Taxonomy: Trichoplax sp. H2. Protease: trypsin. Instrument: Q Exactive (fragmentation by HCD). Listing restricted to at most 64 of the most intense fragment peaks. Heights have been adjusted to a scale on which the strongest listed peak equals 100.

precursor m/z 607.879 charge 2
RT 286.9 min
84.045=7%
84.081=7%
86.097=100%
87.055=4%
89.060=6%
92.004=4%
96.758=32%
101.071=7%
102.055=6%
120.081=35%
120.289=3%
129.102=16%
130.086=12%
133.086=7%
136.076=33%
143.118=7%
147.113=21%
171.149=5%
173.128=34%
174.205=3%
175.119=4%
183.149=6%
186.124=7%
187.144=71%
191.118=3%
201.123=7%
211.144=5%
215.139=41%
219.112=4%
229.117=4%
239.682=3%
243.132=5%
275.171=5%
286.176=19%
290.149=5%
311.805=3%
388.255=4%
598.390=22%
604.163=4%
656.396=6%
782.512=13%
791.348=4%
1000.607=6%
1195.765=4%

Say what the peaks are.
[(147.113, "y1"), (275.171, "y2"), (388.255, "y3"), (598.390, "y5"), (782.512, "y7"), (215.139, "b2"), (286.176, "b3"), (129.102, "y1-H2O"), (130.086, "y1-NH3"), (187.144, "a2"), (183.149, "internal LP-CO"), (191.118, "internal AF-CO"), (211.144, "internal LP"), (219.112, "internal AF"), (290.149, "internal AFA"), (84.045, "immonium Q-NH3"), (84.081, "immonium K-NH3"), (86.097, "immonium L/I"), (101.071, "immonium Q"), (120.081, "immonium F")]

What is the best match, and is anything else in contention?
TLAFALPIIQK
Estimated confidence: confident, 99%
Next best: none in contention

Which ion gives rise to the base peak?
Assignment for m/z 86.097: immonium L/I, i.e. the immonium ion of leucine or isoleucine.

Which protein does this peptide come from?
RNA helicase (TRIADDRAFT_55837, B3RW01, Trichoplax adhaerens), residues 144 to 154.